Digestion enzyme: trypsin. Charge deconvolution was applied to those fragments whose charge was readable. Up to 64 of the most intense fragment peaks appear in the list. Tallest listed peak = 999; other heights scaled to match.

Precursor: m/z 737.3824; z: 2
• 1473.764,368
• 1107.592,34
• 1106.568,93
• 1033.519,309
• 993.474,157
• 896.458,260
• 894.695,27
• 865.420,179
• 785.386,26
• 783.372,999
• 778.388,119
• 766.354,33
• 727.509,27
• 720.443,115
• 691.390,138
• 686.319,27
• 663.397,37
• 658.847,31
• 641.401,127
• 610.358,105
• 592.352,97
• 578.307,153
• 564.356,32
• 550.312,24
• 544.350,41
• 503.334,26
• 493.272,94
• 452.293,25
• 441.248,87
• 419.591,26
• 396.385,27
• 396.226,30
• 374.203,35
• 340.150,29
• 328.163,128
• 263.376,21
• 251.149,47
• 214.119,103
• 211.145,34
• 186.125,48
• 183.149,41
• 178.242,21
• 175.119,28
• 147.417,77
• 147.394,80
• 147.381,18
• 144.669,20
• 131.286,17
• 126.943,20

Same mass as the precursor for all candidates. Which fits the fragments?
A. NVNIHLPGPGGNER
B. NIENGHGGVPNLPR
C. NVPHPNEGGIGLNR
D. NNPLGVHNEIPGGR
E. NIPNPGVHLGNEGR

A
Series b and y, matched ions: 10 for A, 1 for B, 2 for C, 1 for D and 1 for E.

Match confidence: 99%
Fragment matches: [(175.12, "y(1)"), (686.32, "y(7)"), (783.37, "y(8)"), (896.46, "y(9)"), (1033.52, "y(10)"), (214.12, "b(2)"), (328.16, "b(3)"), (441.25, "b(4)"), (578.31, "b(5)"), (691.39, "b(6)"), (766.35, "y(8)-NH3"), (186.13, "a(2)"), (550.31, "a(5)"), (663.40, "a(6)"), (1473.76, "p"), (183.15, "int LP-CO"), (211.15, "int LP"), (251.15, "int IH")]